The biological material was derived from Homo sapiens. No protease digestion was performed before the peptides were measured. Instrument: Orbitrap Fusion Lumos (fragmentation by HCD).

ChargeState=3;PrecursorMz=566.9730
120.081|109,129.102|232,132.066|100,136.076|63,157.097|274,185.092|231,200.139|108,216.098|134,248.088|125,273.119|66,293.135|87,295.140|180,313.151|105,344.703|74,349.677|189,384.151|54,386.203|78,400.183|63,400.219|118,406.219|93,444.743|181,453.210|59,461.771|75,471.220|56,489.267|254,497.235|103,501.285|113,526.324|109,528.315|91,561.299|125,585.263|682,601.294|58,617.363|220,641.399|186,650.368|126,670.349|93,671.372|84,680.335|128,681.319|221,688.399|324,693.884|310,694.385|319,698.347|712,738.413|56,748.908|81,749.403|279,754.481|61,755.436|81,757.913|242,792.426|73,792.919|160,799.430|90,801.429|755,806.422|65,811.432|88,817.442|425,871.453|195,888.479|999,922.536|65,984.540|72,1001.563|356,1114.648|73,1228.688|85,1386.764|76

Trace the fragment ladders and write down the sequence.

Precursor m/z = 566.9730, charge = 3+, neutral mass = 1697.897 Da.

y series, C-terminal residue first, counted from water plus a proton (19.018):
y2 248.088: +229.070 = a gap that may be D + N (this step gives no order)
y4 489.267: +241.179 = a gap that may be K + L/I (this step gives no order)
y5 617.363: +128.096 = K
y6 688.399: +71.036 = A
y7 817.442: +129.043 = E
y8 888.479: +71.037 = A
y9 1001.563: +113.084 = L/I
y10 1114.648: +113.085 = L/I
y11 1228.688: +114.040 = N
y13 1386.764: +158.076 = a gap that may be A + S, or G + T (this step gives no order)
Subtract the last y ion from the whole peptide (MH+): 312.14 = a gap that this step does not resolve

b ions read from the N-terminal end; the starting point is a proton (1.007):
b2 185.092: +184.085 = a gap that may be P + S (this step gives no order)
b3 313.151: +128.059 = Q
b4 400.183: +87.032 = S
b5 471.220: +71.037 = A
b6 585.263: +114.043 = N
b7 698.347: +113.084 = L/I
b8 811.432: +113.085 = L/I

That gives (184.085 Da)QSANLLAEAK(241.179 Da)(229.070 Da); these steps do not settle the rest. L = Leu or Ile.

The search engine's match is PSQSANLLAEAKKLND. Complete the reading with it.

The gap of 184.085 is PS, calculated 184.085.
The gap of 241.179 is KL, calculated 241.179.
The gap of 229.070 is ND, calculated 229.070.
Its calculated mass is 1697.895 Da, and the precursor gives 1697.897.

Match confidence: very strong, 99%
Ions assigned:
157.097  a2
185.092  b2
200.139  int. AK
216.098  int. SQ
248.088  y2
273.119  int. SAN
295.140  b3-H2O
313.151  b3
344.703  y6^2
386.203  int. SANL
400.183  b4
400.219  y7-H2O^2
444.743  y8^2
453.210  b5-H2O
471.220  b5
489.267  y4
501.285  y9^2
561.299  precursor-NH3^3
585.263  b6
617.363  y5
650.368  y12^2
670.349  a7
671.372  y6-NH3
680.335  b7-H2O
681.319  b7-NH3
688.399  y6
693.884  y13^2
694.385  y13^2 13C
698.347  b7
748.908  y14-H2O^2
749.403  y14-NH3^2
757.913  y14^2
792.426  y15-H2O^2
792.919  y15-NH3^2
799.430  y7-H2O
801.429  y15^2
811.432  b8
817.442  y7
871.453  y8-NH3
888.479  y8
984.540  y9-NH3
1001.563  y9
1114.648  y10
1228.688  y11
1386.764  y13